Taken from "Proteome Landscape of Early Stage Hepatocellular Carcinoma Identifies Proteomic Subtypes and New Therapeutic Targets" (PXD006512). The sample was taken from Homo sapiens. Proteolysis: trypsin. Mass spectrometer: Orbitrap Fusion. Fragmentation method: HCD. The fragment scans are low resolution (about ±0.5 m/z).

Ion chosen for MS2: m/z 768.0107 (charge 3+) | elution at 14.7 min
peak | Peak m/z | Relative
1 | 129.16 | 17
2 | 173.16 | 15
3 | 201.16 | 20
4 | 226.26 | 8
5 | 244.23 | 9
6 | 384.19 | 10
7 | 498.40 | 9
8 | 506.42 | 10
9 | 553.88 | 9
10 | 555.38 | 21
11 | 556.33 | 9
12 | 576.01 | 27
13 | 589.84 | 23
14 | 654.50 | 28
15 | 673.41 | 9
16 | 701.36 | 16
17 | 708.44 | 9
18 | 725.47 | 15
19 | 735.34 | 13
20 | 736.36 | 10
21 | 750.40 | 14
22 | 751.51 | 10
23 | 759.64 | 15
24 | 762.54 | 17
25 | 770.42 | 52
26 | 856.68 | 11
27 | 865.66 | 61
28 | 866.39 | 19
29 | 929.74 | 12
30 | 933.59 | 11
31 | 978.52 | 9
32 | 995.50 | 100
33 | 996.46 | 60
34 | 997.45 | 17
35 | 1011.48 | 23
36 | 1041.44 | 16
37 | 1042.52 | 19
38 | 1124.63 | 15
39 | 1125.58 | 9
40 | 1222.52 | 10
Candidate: AEEDKPDGQAHEPMPDSHVGR - fairly confident
Formula: C94H144N30O36S
Calculated mass: 2301.0080 Da
Mass error: +1.0 ppm
Matched intensity: 61%
Bond coverage: 7 of 20
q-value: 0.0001
Protein: Rho guanine nucleotide exchange factor 10-like protein (ARHGEF10L, Q9HCE6)
Residues: 1143-1163
Organism: Homo sapiens
Neutral mass: 2301.010 Da
Order not fixed by the main ion series: A1-E2, E3-D4, P6-A10, P13-D16, S17-R21
Identified fragments: 555.38 [y5]; 995.50 [y9]; 498.40 [y9++]; 1124.63 [y10]; 865.66 [y16++]; 929.74 [y17++]; 701.36 [y19+++]; 201.16 [b2]; 1041.44 [b10]; 589.84 [b11++]; 654.50 [b12++]; 553.88 [y10-H2O++]; 856.68 [y16-H2O++]; 1042.52 [y19-H2O++]; 173.16 [a2]; 384.19 [y7++ or b7-H2O++]; 750.40 [y7-NH3 or y14-H2O++]; 759.64 [y14++ or b14-H2O++]; 996.46 [y9 iso1]; 1125.58 [y10 iso1]